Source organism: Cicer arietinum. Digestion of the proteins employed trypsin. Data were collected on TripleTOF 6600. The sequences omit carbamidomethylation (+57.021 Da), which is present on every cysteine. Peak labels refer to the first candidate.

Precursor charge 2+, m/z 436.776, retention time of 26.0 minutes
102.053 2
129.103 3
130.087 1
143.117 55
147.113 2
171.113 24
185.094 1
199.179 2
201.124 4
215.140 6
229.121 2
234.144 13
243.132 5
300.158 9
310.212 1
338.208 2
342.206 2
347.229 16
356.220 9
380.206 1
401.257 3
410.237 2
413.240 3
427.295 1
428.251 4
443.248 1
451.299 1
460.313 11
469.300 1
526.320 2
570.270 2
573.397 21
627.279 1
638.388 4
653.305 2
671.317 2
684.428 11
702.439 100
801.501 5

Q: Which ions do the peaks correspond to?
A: 147.113 y1, 234.144 y2, 347.229 y3, 460.313 y4, 573.397 y5, 702.439 y6, 801.501 y7, 401.257 y7^2, 171.113 b2, 300.158 b3, 413.240 b4, 526.320 b5, 129.103 y1-18, 130.087 y1-17, 684.428 y6-18, 143.117 a2, 201.124 int. LS, 215.140 int. EL-28, 243.132 int. EL, 338.208 int. ELI-18, 356.220 int. ELI, 469.300 int. ELIL

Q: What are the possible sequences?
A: AVELILSK
Estimated confidence: secure, 99%

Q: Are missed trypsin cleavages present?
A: There are none.

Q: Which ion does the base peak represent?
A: The m/z 702.439 peak is y6, meaning the last 6 residues (ELILSK), charge 1+.